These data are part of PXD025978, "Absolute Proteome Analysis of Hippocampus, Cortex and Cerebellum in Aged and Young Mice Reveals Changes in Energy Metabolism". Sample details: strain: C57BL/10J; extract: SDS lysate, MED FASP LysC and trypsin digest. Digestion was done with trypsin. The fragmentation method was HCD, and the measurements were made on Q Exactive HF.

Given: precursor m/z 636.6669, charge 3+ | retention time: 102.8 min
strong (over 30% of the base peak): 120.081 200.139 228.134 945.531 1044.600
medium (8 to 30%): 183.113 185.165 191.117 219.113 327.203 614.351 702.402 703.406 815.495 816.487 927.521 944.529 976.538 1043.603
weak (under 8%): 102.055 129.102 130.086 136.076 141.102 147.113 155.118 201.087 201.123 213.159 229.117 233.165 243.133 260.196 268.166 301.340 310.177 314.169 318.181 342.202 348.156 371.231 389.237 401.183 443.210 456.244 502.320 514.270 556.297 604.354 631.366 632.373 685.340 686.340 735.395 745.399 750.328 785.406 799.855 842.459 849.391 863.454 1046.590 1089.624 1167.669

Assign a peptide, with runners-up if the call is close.
FAEAPSCLIIQMPRFGK [very strong, 99%]

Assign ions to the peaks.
{"imm F": 120.081, "a2": 191.117, "y8": 976.538, "b2": 219.113, "y7": 863.454, "y1": 147.113, "y1-H2O": 129.102, "y5": 604.354, "y13²⁺": 745.399, "y1-NH3": 130.086, "b4-H2O": 401.183, "y9": 1089.624, "y6": 735.395, "b3": 348.156, "imm E": 102.055}
Another precursor seems to contribute: NLVELAELELK (2+), giving b2 228.134, y2 260.196, b3 327.203, y3 389.237, b4 456.244, y4 502.320, y5 631.366, y6 702.402, y8 944.529, y9 1043.603